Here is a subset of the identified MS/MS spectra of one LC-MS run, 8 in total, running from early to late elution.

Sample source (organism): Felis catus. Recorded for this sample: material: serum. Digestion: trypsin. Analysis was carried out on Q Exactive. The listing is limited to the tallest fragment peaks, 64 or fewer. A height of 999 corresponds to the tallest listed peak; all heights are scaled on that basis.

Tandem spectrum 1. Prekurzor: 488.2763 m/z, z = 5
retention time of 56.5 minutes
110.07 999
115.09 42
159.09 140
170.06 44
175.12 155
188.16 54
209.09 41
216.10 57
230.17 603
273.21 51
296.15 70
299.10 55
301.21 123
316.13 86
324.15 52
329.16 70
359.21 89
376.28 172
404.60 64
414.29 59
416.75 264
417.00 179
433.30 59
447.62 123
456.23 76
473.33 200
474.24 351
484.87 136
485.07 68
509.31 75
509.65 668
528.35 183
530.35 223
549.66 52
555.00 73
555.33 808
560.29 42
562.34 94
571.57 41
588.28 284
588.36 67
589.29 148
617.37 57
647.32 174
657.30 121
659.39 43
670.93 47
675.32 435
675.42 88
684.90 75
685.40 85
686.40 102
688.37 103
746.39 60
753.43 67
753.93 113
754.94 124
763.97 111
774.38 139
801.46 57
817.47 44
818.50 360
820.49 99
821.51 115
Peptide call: (tmt)-EDNSVHWERPQK(tmt)PK(tmt)
Conf.: firm, 99%
Not ruled out: -
PTMs: a TMT 6/10/11-plex tag on the N-terminus, a TMT 6/10/11-plex tag on K12 and a TMT 6/10/11-plex tag on K14
Theoretical neutral mass: 2436.3482 Da
Explained intensity: 65%
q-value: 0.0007
Protein: Alpha-2-macroglobulin (A2M, A0ABI7YCN6)
Observed mass: 2436.345 Da
Explained peaks:
110.07: H immonium
555.33: y9^3
509.65: y8^3
230.17: tag ion
675.32: b4
474.24: b2
588.28: b3
473.33: y2
528.35: y5^2
647.32: a4
376.28: y1
159.09: W immonium
774.38: b5
484.87: precursor-NH3^5
447.62: y7^3
657.30: b4-H2O
763.97: y8^2
359.21: b1
316.13: int. WE
456.23: b6^2
296.15: int. HW-CO
485.07: precursor-NH3^5 13C
588.36: y10^3
404.60: y6^3
746.39: a5
617.37: y11^3
324.15: int. HW
670.93: y7^2
560.29: a3

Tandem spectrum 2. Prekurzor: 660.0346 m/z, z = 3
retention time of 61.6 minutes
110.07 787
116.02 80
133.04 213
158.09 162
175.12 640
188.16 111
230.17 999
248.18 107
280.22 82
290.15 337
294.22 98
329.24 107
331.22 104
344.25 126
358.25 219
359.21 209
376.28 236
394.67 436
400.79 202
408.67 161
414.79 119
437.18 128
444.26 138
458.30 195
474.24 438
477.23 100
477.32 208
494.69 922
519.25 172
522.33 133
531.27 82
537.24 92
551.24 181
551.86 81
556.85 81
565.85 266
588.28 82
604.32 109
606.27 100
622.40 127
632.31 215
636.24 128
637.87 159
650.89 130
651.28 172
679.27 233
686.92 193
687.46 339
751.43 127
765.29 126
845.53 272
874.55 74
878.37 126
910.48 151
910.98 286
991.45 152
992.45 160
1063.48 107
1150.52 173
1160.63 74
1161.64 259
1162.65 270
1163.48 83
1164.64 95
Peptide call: (tmt)-K(tmt)QLSAGSIEEC(cam)AAR
Conf.: firm, 99%
Not ruled out: -
PTMs: a TMT 6/10/11-plex tag on the N-terminus, a TMT 6/10/11-plex tag on K1 and carbamidomethylation on C11
Theoretical neutral mass: 1977.0719 Da
Explained intensity: 33%
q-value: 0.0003
Protein: Plasminogen (PLG, A0ABI7ZLQ3)
Observed mass: 1977.082 Da
Explained peaks:
230.17: tag ion
175.12: y1
565.85: b7^2
358.25: b2^2
632.31: y12^2
133.04: C(cam) immonium
458.30: b4^2
686.92: b9^2
1150.52: y11
158.09: y1-NH3
992.45: y9
522.33: b6^2
751.43: b10^2
622.40: b8^2
414.79: b3^2
1063.48: y10
606.27: y5
477.23: y4
294.22: b1^2
556.85: b7-H2O^2
Likely interfering peptide: (tmt)-EC(cam)C(cam)HGDLLEC(cam)ADDR (3+, m/z 660.28): y2 290.15, b2 519.25, y5 636.24, b3 679.27, y6 765.29, y7 878.37, y8 991.45

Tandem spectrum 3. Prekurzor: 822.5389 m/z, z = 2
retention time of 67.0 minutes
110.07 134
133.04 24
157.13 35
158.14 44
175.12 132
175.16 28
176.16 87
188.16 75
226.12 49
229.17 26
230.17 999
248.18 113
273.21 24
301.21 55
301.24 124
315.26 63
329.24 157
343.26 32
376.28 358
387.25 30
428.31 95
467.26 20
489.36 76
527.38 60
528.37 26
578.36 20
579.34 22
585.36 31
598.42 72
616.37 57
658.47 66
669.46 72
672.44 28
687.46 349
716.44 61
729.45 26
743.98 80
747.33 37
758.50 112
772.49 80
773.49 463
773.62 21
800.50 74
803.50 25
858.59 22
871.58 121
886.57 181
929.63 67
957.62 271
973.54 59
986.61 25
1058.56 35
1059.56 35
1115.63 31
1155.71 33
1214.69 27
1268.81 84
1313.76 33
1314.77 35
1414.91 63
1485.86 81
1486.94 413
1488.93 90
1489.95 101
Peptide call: (tmt)-AK(tmt)DIAPTLK(tmt)
Conf.: firm, 99%
Not ruled out: -
PTMs: a TMT 6/10/11-plex tag on the N-terminus, a TMT 6/10/11-plex tag on K2 and a TMT 6/10/11-plex tag on K9
Theoretical neutral mass: 1643.0590 Da
Explained intensity: 53%
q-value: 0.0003
Observed mass: 1643.063 Da
Explained peaks:
230.17: tag ion
773.49: b3
376.28: y1
687.46: y4
957.62: b5
886.57: b4
871.58: y6
758.50: y5
1268.81: b8
489.36: y2
669.46: y4-H2O
929.63: a5
658.47: b2
301.21: b1
1155.71: b7
672.44: y8^2
986.61: y7
273.21: a1
578.36: b7^2

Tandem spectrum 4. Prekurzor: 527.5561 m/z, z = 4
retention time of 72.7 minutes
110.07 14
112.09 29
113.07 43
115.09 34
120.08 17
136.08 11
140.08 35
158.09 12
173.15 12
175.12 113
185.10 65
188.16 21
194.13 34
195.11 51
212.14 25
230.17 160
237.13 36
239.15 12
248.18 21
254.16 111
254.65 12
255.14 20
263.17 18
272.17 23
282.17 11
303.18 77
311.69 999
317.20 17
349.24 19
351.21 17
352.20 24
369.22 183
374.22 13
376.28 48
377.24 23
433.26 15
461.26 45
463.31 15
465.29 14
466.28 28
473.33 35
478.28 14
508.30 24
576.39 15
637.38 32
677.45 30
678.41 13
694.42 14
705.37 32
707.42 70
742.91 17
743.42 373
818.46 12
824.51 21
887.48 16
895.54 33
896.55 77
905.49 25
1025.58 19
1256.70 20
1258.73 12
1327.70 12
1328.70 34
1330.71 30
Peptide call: (tmt)-SGSPFLSIVRPDPRPPR
Conf.: firm, 99%
Not ruled out: -
PTMs: a TMT 6/10/11-plex tag on the N-terminus
Theoretical neutral mass: 2106.1901 Da
Explained intensity: 71%
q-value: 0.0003
Protein: C4a anaphylatoxin (A0ABI7YU38)
Observed mass: 2106.195 Da
Explained peaks:
311.69: y5^2
743.42: b12^2
369.22: y3
230.17: tag ion
175.12: y1
254.16: y2-H2O
303.18: y5-NH3^2
195.11: int. PP
461.26: b3
705.37: b5
637.38: b10^2
112.09: R-NH3 immonium
905.49: b7
352.20: y3-NH3
508.30: y4-NH3
272.17: y2
263.17: y4^2
351.21: y3-H2O
120.08: F immonium
317.20: b1
887.48: b7-H2O
433.26: a3
374.22: b2
158.09: y1-NH3
818.46: b6
254.65: y4-NH3^2

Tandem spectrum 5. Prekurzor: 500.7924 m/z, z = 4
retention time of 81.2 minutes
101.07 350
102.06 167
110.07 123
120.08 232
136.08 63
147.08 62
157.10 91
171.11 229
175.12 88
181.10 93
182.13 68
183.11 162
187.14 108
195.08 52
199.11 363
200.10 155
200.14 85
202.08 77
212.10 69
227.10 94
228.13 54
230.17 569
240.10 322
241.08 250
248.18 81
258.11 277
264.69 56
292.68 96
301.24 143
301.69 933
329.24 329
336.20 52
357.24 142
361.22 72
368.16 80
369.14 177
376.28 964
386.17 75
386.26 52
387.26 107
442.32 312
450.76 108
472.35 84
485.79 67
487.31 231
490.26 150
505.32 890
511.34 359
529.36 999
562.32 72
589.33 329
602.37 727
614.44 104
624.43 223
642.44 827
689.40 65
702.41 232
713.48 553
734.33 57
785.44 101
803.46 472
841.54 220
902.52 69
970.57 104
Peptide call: (tmt)-VLSLAQEQVGGSPEK(tmt)
Conf.: firm, 99%
Not ruled out: -
PTMs: a TMT 6/10/11-plex tag on the N-terminus and a TMT 6/10/11-plex tag on K15
Theoretical neutral mass: 1999.1356 Da
Explained intensity: 74%
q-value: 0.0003
Protein: C4a anaphylatoxin (A0ABI7YU38)
Observed mass: 1999.140 Da
Explained peaks:
529.36: b3
376.28: y1
301.69: y3^2
505.32: y2
642.44: b4
602.37: y3
230.17: tag ion
713.48: b5
199.11: int. PE-CO
511.34: b3-H2O
101.07: Q immonium
329.24: b1
240.10: int. QE-H2O
442.32: b2
258.11: int. QE
487.31: y2-H2O
624.43: b4-H2O
841.54: b6
102.06: E immonium
200.10: int. AQ
301.24: a1
970.57: b7
614.44: a4
785.44: y6-H2O
292.68: y3-H2O^2
227.10: int. PE
157.10: int. VG
200.14: int. QV-CO
368.16: int. QEQ-H2O
202.08: int. GGS
386.17: int. QEQ
902.52: y7
689.40: y4
228.13: int. QV
336.20: y4-H2O^2

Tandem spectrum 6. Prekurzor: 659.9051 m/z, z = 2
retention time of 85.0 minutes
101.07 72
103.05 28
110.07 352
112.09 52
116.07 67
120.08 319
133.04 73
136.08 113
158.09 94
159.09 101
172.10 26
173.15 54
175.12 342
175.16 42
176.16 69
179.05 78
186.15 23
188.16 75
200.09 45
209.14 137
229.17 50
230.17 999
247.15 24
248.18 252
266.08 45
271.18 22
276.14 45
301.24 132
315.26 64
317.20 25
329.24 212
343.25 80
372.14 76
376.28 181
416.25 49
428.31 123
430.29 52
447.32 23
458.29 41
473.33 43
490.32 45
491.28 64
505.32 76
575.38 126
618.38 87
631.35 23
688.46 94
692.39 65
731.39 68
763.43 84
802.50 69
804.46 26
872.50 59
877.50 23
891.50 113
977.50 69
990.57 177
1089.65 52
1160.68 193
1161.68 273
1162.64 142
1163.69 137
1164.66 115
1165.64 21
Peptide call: (tmt)-VVFLNTQLR
Conf.: firm, 99%
Not ruled out: -
PTMs: a TMT 6/10/11-plex tag on the N-terminus
Theoretical neutral mass: 1317.7972 Da
Explained intensity: 43%
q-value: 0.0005
Protein: Carboxypeptidase N subunit 2 (CPN2, A0ABI7ZCT4)
Observed mass: 1317.796 Da
Explained peaks:
230.17: tag ion
175.12: y1
120.08: F immonium
329.24: b1
990.57: y8
301.24: a1
575.38: b3
428.31: b2
891.50: y7
688.46: b4
158.09: y1-NH3
101.07: Q immonium
802.50: b5
112.09: R-NH3 immonium
631.35: y5
271.18: y2-NH3

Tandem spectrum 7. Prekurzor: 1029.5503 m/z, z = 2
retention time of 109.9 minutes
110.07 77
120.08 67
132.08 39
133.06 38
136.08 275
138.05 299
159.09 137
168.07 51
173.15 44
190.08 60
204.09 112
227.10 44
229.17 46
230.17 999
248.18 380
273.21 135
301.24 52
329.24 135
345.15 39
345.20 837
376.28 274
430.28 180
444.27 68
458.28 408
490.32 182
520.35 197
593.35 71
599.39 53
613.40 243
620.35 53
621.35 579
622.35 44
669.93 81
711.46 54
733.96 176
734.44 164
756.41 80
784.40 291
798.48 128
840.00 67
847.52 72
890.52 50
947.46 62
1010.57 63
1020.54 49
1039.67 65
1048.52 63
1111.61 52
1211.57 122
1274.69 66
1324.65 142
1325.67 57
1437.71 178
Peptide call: (tmt)-DIYYYTYLIMNK(tmt)
Conf.: good, 90%
Not ruled out: -
PTMs: a TMT 6/10/11-plex tag on the N-terminus and a TMT 6/10/11-plex tag on K12
Theoretical neutral mass: 2057.0949 Da
Explained intensity: 63%
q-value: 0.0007
Protein: Complement C3 (C3, A0ABI8ASK7)
Observed mass: 2057.086 Da
Explained peaks:
230.17: tag ion
345.20: b1
621.35: b3
458.28: b2
784.40: b4
136.08: Y immonium
376.28: y1
490.32: y2
430.28: a2
1437.71: b9
734.44: y4
1324.65: b8
1211.57: b7
756.41: a4
847.52: y5
593.35: a3
1274.69: y8
1010.57: y6
1048.52: b6
947.46: b5
1111.61: y7
1020.54: precursor-H2O^2

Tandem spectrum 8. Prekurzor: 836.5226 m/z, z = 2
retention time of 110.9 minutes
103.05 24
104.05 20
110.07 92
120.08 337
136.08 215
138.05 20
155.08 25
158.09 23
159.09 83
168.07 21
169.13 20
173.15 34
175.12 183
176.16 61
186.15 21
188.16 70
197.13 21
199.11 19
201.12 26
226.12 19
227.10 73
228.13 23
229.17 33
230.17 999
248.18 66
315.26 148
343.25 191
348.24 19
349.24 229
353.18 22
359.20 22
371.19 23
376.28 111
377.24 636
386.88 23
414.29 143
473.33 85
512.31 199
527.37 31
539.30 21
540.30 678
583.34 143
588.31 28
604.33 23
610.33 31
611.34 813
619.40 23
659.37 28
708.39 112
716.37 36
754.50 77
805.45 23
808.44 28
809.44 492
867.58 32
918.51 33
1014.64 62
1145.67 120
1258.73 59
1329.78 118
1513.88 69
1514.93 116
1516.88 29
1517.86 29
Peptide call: (tmt)-IALGGLLFPVSSLR
Conf.: firm, 99%
Not ruled out: -
PTMs: a TMT 6/10/11-plex tag on the N-terminus
Theoretical neutral mass: 1671.0286 Da
Explained intensity: 34%
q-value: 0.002
Protein: Sex hormone-binding globulin (SHBG, A0ABI8A7Z9)
Observed mass: 1671.031 Da
Explained peaks:
230.17: tag ion
120.08: F immonium
343.25: b1
175.12: y1
315.26: a1
414.29: b2
1145.67: y11
1329.78: y13
754.50: b6
1014.64: b8
1258.73: y12
867.58: b7
527.37: b3
371.19: int. PVSS
158.09: y1-NH3
805.45: y7
228.13: int. LGG